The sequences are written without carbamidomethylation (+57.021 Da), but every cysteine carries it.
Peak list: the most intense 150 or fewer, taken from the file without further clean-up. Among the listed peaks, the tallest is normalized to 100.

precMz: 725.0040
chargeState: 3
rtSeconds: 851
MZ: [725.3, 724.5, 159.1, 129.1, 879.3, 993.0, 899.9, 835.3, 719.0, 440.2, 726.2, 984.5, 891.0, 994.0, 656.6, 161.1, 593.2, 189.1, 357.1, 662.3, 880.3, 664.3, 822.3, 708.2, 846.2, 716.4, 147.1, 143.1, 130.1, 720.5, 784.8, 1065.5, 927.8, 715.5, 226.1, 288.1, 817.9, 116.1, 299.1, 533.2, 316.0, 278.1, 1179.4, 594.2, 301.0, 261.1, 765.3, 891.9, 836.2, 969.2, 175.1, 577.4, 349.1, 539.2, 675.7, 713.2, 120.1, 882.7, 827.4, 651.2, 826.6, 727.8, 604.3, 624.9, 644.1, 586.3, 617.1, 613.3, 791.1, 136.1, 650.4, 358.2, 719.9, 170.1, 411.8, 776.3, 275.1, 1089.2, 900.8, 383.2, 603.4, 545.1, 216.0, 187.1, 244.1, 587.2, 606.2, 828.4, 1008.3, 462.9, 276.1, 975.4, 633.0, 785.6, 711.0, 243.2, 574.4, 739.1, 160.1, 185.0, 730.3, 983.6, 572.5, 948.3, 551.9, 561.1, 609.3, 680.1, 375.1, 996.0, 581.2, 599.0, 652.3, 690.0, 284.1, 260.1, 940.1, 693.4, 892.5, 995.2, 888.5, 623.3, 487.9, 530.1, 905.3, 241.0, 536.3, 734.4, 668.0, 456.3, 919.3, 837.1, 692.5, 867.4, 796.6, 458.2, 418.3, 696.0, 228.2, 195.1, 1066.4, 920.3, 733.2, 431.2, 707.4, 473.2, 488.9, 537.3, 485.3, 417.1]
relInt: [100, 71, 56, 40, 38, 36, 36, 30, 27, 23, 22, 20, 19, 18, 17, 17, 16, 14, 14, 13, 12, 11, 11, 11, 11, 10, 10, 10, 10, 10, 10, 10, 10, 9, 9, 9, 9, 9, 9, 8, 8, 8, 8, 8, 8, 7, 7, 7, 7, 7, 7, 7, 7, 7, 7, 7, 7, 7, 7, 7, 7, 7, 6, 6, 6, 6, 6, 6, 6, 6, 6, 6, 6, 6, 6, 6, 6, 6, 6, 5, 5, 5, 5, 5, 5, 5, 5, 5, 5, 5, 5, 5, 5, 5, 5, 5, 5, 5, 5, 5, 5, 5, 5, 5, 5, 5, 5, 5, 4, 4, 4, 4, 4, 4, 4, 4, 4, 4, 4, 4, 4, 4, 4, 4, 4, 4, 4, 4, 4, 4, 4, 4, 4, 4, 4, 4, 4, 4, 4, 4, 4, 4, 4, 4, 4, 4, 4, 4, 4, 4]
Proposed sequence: STWETNKFNGEGGGDGGGFKK 0.99
PTMs: none
Calculated mass: 2171.9872 Da
Error: +1.4 ppm
Share of listed intensity explained: 27%
Bonds covered: 16 of 20
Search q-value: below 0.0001
Protein match: Nopp140, isoform E (Nopp140, M9PFZ1)
Measured neutral mass: 2171.990 Da
Explained peaks:
W immonium	159.1
y(10)	879.3
y(19)^2+	993.0
y(18)^2+	899.9
y(17)^2+	835.3
p-18^3+	719.0
y(10)^2+	440.2
y(6)	593.2
y(10) iso1	880.3
y(9)	822.3
y(7)	708.2
y(1)	147.1
y(16)^2+	784.8
y(12)^2+	533.2
y(13)	1179.4
y(6) iso1	594.2
y(8)	765.3
F immonium	120.1
y(15)^2+	727.8
y(2)	275.1
y(11)	1008.3
b(3)	375.1
y(5)	536.3
b(14)^2+	733.2

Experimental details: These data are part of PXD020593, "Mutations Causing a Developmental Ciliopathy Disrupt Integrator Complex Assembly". The study covers Drosophila melanogaster and Homo sapiens. Digest: trypsin. The data come from Orbitrap Fusion. Fragment tolerance: 0.5 m/z.